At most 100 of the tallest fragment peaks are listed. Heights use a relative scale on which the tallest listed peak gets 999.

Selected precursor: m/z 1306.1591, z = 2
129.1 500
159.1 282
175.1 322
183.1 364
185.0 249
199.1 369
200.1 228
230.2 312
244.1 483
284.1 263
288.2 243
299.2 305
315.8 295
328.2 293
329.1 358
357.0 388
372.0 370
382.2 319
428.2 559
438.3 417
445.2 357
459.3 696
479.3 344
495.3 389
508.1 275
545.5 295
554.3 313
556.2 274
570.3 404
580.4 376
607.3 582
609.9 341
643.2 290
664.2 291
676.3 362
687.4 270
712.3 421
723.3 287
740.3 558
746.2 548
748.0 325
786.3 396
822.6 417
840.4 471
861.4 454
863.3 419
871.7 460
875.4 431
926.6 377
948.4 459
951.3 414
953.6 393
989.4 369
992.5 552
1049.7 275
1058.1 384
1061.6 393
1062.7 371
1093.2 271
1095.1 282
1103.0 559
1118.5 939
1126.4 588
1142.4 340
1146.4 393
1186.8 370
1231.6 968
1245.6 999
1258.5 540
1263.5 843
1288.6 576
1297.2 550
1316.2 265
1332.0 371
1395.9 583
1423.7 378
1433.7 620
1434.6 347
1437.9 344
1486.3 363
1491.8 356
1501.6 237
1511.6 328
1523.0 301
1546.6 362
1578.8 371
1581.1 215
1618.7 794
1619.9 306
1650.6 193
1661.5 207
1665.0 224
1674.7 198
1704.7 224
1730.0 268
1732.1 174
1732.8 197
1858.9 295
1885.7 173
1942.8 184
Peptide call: AINEQPLNLGQGIW[+15.9949]LSDSAEGNLR (90%)
Molecular formula: C112H179N33O39
Theoretical neutral mass: 2610.3038 Da
Matched intensity: 19%
Bonds covered: 13 of 23
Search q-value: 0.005
Observed mass: 2610.304 Da
Residues the ladder does not order: A1-I2, P6-L9, G10-Q11, G12-I13, W14-L15, S18-E20, G21-N22
Fragment ions: {"y1": 175.1, "b2": 185.0, "y2": 288.2, "b3": 299.2, "b4": 428.2, "y4": 459.3, "b5": 556.2, "y7": 746.2, "y8": 861.4, "y9": 948.4, "y11": 1263.5, "prec-H2O++": 1297.2, "y13": 1433.7, "y13 isotope": 1434.6, "y15": 1618.7, "y15 isotope": 1619.9}

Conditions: Proteolytic enzyme: trypsin. Data were collected with HCD fragmentation on Orbitrap Fusion. Low-resolution MS/MS; allow 0.5 m/z on fragment masses.